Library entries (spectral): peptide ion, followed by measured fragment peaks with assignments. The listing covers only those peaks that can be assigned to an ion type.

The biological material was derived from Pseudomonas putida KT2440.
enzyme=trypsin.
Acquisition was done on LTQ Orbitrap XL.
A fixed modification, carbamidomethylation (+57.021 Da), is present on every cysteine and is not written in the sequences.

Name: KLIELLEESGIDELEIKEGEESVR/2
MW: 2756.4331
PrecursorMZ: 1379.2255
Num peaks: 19
676.320 43 y6
710.472 21 b6
805.365 25 y7
839.524 24 b7
933.456 47 y8
968.563 42 b8
1046.549 37 y9
1055.585 21 b9
1175.596 10 y10
1225.689 21 b11
1340.718 40 b12
1370.211 100 prec-H2O++
1417.717 75 y12
1532.743 57 y13
1702.834 66 y15
1789.878 71 y16
1918.903 40 y17
2047.953 47 y18
2161.032 22 y19
Estimated confidence: 99%

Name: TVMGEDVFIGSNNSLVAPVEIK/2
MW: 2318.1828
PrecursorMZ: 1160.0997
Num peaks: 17
201.123 3 b2
260.196 2 y2
326.173 8 int PVE
389.237 3 y3
433.138 27 int MGED
585.360 92 y5
615.243 9 b6-H2O
633.254 9 b6
656.396 67 y6
714.314 16 b7-H2O
755.468 11 y7
861.380 10 b8-H2O
1270.705 9 y12
1327.722 100 y13
1440.802 35 y14
1587.868 41 y15
1686.929 5 y16
Estimated confidence: 99%

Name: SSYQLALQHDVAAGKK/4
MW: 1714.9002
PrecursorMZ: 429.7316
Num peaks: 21
129.065 8 int AG
129.102 41 y1-H2O
130.086 4 y1-NH3
136.075 100 Y immonium
147.076 22 a2
147.112 16 y1
175.071 8 b2
292.128 20 int YQ
320.122 7 b3-H2O
403.267 9 y4
413.230 17 y8++
466.192 3 b4
468.255 14 y9-H2O++
468.748 22 y9-NH3++
474.303 7 y5
533.805 20 y10++
569.321 26 y11++
625.859 13 y12++
681.380 9 y13-NH3++
688.398 8 y7
825.453 16 y8
Estimated confidence: 99%